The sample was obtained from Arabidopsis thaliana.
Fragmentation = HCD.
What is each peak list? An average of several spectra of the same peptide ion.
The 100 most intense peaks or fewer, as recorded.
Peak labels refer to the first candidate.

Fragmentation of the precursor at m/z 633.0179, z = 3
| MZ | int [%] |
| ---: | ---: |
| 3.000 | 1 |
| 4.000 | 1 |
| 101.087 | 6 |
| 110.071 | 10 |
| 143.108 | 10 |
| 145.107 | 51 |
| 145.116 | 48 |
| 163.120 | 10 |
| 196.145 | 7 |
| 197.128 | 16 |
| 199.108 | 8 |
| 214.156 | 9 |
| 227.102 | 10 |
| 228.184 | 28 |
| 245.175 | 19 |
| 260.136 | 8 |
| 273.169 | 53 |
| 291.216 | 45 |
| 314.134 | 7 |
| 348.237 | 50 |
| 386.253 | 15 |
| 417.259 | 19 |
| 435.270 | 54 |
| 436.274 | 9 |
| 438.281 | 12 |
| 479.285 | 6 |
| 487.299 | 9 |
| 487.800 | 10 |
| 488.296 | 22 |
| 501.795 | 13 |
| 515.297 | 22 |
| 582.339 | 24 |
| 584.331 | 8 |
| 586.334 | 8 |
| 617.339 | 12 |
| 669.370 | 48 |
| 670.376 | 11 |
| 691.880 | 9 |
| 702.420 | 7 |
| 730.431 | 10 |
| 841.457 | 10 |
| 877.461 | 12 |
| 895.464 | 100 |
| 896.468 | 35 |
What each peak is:
mz,ion
895.464,y(7)
435.270,y(3)
273.169,b(1)
145.107,whole tag
348.237,y(2)
669.370,y(5)
291.216,y(1)
896.468,y(7) isotope
582.339,y(4)
515.297,b(3)
488.296,int(ASGK(+144.10))
245.175,a(1)
417.259,y(3)-18
386.253,b(2)
501.795,b(7)^2
877.461,y(7)-18
670.376,y(5) isotope
227.102,int(PE)
436.274,y(3) isotope
691.880,y(11)^2
487.299,a(3)
199.108,int(PE-28)
586.334,b(4)
584.331,y(8)^2
314.134,int(PES)
Shortlist: {"(+144.10)-QLEASGK(+144.10)PESFSGK(+144.10)": "almost certain"}
Elemental formula: C75[13C]9H137N20[15N]3O26 | Theoretical neutral mass: 1896.0318 Da | Backbone bonds with an ion: 11 of 13 | Source protein: Oxygen-evolving enhancer protein 1-2, chloroplastic (PSBO2, Q9S841) | Protein positions: 216-229